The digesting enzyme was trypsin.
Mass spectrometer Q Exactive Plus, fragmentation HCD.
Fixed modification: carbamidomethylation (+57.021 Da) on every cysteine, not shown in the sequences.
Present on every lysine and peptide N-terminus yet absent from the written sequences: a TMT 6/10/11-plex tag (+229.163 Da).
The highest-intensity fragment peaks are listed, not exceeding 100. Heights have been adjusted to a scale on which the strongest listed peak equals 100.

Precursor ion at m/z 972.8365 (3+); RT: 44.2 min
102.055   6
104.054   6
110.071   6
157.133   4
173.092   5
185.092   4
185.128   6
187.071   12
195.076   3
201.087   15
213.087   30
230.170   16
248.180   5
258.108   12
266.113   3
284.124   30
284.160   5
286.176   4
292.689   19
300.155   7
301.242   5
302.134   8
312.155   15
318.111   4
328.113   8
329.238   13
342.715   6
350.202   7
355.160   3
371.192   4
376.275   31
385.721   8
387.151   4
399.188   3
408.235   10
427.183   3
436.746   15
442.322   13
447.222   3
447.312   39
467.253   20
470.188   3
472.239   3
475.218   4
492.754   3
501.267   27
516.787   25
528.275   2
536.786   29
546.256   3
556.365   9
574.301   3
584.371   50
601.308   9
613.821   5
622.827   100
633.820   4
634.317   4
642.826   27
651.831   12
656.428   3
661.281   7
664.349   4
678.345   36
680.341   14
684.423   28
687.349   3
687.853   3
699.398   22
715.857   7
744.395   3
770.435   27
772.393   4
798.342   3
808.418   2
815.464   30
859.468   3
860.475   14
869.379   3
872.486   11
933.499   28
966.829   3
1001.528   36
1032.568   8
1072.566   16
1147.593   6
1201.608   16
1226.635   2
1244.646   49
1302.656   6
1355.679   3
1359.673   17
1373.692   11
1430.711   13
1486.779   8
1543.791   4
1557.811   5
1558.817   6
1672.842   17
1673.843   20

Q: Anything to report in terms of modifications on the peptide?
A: No, none.

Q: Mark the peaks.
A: 376.275 = y1+ | 447.312 = y2+ | 584.371 = y3+ | 292.689 = y3++ | 699.398 = y4+ | 350.202 = y4++ | 770.435 = y5+ | 385.721 = y5++ | 933.499 = y6+ | 467.253 = y6++ | 1032.568 = y7+ | 516.787 = y7++ | 1147.593 = y8+ | 574.301 = y8++ | 1244.646 = y9+ | 622.827 = y9++ | 1359.673 = y10+ | 680.341 = y10++ | 1430.711 = y11+ | 715.857 = y11++ | 1543.791 = y12+ | 329.238 = b1+ | 442.322 = b2+ | 556.365 = b3+ | 684.423 = b4+ | 815.464 = b5+ | 872.486 = b6+ | 1001.528 = b7+ | 1072.566 = b8+ | 1201.608 = b9+ | 1302.656 = b10+ | 1373.692 = b11+ | 1486.779 = b12+ | 1557.811 = b13+ | 1672.842 = b14+ | 1226.635 = y9-H2O+ | 613.821 = y9-H2O++ | 1355.679 = b11-H2O+ | 301.242 = a1+ | 656.428 = a4+ | 966.829 = prec-H2O+++ | 157.133 = int AL-CO | 173.092 = int TA | 185.092 = int DP-CO | 185.128 = int AL | 187.071 = int GE | 201.087 = int EA | 213.087 = int DP | 258.108 = int GEA | 284.124 = int ADP | 286.176 = int TAL | 300.155 = int LAD | 302.134 = int AET | 312.155 = int PDV | 318.111 = int MGE | 328.113 = int DPD | 371.192 = int ALAD | 387.151 = int GEAE | 427.183 = int DPDV | 475.218 = int PDVY | 546.256 = int PDVYA | 661.281 = int PDVYAD | 102.055 = imm(E) | 104.054 = imm(M) | 110.071 = imm(H) | 230.170 = tag ion | 1558.817 = b13+ 13C | 1673.843 = b14+ 13C

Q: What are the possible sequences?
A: VLNQMGEAETALADPDVYADHAK, probability 0.99

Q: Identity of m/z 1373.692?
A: m/z 1373.692 is identified as b11+, representing the first 11 residues (VLNQMGEAETA), charge 1+.

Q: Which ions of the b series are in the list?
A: b1, b2, b3, b4, b5, b6, b7, b8, b9, b10, b11, b12, b13 and b14.

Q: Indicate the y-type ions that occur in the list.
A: y1, y2, y3, y4, y5, y6, y7, y8, y9, y10, y11 and y12.

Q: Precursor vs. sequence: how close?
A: The calculated value is m/z 972.8320, and the resulting error is +4.7 ppm.